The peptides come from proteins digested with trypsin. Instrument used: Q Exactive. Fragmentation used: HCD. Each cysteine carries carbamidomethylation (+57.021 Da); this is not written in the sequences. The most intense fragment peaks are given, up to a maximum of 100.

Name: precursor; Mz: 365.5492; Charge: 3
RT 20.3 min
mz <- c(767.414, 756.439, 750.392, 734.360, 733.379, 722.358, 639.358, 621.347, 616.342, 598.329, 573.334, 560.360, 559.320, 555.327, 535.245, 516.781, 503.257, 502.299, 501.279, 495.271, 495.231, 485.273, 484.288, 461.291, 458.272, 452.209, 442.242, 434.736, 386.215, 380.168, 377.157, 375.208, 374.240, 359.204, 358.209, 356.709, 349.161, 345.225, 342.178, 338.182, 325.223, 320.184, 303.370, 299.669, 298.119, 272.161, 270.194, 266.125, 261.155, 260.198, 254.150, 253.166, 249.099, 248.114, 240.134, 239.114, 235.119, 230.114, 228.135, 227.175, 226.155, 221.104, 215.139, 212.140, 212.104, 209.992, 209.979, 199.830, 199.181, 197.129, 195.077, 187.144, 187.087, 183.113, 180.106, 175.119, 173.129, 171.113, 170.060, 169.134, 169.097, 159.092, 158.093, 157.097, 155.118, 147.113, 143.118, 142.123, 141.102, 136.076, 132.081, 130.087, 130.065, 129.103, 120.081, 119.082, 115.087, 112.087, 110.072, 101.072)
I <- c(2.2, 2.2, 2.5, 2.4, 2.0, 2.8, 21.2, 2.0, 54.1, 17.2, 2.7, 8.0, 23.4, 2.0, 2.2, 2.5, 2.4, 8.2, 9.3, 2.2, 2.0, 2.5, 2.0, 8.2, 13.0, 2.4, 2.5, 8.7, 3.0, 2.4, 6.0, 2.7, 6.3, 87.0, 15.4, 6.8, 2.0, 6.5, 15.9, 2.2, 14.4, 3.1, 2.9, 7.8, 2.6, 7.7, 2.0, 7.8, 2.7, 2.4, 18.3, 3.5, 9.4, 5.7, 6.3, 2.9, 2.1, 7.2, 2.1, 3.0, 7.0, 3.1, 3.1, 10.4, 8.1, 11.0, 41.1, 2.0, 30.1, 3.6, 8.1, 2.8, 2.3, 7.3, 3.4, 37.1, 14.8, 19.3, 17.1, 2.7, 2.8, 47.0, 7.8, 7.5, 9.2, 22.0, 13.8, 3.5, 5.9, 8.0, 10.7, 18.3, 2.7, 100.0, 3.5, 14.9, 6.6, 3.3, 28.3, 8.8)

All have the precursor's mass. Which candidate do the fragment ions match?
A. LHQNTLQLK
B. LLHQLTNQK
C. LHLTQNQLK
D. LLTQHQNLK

Which one? D, LLTQHQNLK. Counting the matched b and y ions gives 2 for A, 3 for B, 3 for C and 9 for D.

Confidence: 99%
Fragment matches: imm. Q (101.072), imm. H (110.072), y1-H2O (129.103), y1-NH3 (130.087), y1 (147.113), a2 (199.181), b2 (227.175), y2 (260.198), y5++ (320.184), y3 (374.240), y7++ (434.736), y4-H2O (484.288), y4-NH3 (485.273), y4 (502.299), y5 (639.358), y6-NH3 (750.392), y6 (767.414)